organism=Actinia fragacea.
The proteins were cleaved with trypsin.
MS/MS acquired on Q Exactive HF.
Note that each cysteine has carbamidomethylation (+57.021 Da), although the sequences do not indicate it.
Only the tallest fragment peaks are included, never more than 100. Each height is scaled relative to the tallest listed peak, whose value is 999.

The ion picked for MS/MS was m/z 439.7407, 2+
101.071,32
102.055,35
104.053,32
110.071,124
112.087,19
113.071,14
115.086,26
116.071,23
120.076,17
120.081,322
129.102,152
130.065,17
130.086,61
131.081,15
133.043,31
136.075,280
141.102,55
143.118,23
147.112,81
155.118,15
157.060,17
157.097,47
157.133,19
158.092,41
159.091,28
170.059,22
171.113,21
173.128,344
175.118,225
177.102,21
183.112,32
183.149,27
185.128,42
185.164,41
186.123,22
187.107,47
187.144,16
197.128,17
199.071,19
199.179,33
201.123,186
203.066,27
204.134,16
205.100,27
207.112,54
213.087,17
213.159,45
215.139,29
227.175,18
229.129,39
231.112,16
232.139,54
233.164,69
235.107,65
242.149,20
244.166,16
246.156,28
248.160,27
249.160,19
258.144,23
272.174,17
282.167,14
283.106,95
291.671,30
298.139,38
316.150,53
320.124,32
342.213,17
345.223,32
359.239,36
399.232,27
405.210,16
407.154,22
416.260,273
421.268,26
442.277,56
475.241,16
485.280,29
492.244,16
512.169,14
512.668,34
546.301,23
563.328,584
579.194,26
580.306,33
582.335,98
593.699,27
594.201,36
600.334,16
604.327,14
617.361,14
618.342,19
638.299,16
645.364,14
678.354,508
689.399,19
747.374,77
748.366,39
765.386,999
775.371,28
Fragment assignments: 175.12 (y1 +R), 246.16 (y2 +A), 359.24 (y3 +L), 416.26 (y4 +G), 563.33 (y5 +F), 282.17 (y5(2+)), 678.35 (y6 +D), 765.39 (y7 +S), 201.12 (b2 +IS), 316.15 (b3 +D), 158.09 (y1-NH3), 229.13 (y2-NH3), 342.21 (y3-NH3), 399.23 (y4-NH3), 546.30 (y5-NH3), 747.37 (y7-H2O), 748.37 (y7-NH3), 183.11 (b2-H2O), 298.14 (b3-H2O), 173.13 (a2), 143.12 (int GL-CO), 157.13 (int LA-CO), 171.11 (int GL), 185.13 (int LA), 203.07 (int SD), 242.15 (int GLA), 320.12 (int DFG), 407.15 (int SDFG), 112.09 (imm R-NH3), 120.08 (imm F)
Top hit: ISDFGLAR
Confidence: leaning, 65%
Also possible: LSDFGLAR - doubtful, 30%
Mass alone cannot separate the I and L versions.